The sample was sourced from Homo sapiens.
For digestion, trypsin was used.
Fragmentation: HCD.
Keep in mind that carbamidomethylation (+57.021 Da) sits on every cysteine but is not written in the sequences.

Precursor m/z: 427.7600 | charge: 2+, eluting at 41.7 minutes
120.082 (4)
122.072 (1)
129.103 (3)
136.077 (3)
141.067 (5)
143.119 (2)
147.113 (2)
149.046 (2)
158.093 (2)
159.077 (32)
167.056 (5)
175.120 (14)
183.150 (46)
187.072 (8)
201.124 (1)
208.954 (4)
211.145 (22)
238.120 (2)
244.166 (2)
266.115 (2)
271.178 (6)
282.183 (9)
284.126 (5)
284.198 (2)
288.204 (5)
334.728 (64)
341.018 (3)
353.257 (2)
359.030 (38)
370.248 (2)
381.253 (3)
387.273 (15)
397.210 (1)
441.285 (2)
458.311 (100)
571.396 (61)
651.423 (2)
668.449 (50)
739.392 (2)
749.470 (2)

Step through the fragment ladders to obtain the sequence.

The precursor m/z of 427.7600 at charge 2+ translates to a neutral mass of 853.505 Da.

y series, C-terminal residue first, counted from water plus a proton (19.018):
y1 175.120: +156.102 = R
y2 288.204: +113.084 = L/I
y3 387.273: +99.069 = V
y4 458.311: +71.038 = A
y5 571.396: +113.085 = L/I
y6 668.449: +97.053 = P
End of the y ladder to MH+: 186.06 = possibly W, or A + D, or E + G

b ladder, read from the N-terminal end, beginning with a proton (1.007):
b 187.072: +186.065 = possibly W, or A + D, or E + G
b 284.126: +97.054 = P
b 397.210: +113.084 = L/I

The steps fix (186.065 Da)PLAVLR, where a mass stands for residues that they leave open. Any L could be I.

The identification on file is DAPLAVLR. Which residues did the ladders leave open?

186.065 Da is DA, whose residues add up to 186.064.
The whole peptide comes to 853.502 Da, against 853.505 measured.

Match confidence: very high
Fragment ions:
158.093 y1-NH3
159.077 a2
175.120 y1
183.150 int(PL-CO)
187.072 b2
211.145 int(PL)
266.115 b3-H2O
271.178 y2-NH3
282.183 int(APL)
284.126 b3
284.198 int(LAV)
288.204 y2
334.728 y6++
370.248 y7++
381.253 int(PLAV)
387.273 y3
397.210 b4
441.285 y4-NH3
458.311 y4
571.396 y5
651.423 y6-NH3
668.449 y6